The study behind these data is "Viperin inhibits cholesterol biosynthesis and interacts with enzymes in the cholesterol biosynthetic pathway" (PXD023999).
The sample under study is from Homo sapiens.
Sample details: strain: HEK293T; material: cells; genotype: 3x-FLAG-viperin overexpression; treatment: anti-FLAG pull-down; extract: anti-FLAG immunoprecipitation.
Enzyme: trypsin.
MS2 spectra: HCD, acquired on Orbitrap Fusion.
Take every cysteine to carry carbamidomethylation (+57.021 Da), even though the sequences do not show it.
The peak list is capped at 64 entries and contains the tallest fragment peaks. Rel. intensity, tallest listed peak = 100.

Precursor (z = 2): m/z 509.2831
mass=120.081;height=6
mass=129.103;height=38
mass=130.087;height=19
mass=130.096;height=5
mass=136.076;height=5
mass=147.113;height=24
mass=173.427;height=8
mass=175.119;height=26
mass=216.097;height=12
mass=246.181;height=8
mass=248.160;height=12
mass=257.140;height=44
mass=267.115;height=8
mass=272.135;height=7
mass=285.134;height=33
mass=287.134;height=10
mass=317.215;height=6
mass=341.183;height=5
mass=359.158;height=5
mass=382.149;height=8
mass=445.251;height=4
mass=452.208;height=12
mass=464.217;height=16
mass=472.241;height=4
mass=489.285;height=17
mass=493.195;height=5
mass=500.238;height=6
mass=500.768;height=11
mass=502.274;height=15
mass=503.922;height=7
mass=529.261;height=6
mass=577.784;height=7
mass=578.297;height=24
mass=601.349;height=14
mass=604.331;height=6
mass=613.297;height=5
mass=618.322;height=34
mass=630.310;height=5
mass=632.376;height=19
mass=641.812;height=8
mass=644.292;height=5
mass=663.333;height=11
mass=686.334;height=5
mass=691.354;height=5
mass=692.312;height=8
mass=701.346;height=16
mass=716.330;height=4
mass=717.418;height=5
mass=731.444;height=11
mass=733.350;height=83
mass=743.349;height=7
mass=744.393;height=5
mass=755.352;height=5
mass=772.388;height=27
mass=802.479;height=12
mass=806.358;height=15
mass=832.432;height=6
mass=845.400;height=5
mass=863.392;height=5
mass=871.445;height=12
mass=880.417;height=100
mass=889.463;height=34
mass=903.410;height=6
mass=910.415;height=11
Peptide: KGDLDTAAVK
Estimated confidence: firm
Molecular formula: C43H76N12O16; Calculated mass: 1016.5502 Da; Error: +1.4 ppm; Share of listed intensity explained: 26%; Neutral mass: 1016.552 Da; Order not shown by the fragments: none
Assignments:
147.113 y1
246.181 y2
317.215 y3
604.331 y6
717.418 y7
832.432 y8
889.463 y9
529.261 b5
630.310 b6
701.346 b7
772.388 b8
871.445 b9
129.103 y1-18
130.087 y1-17
755.352 b8-17
744.393 a8
500.768 precursor-17^2
359.158 int DTAA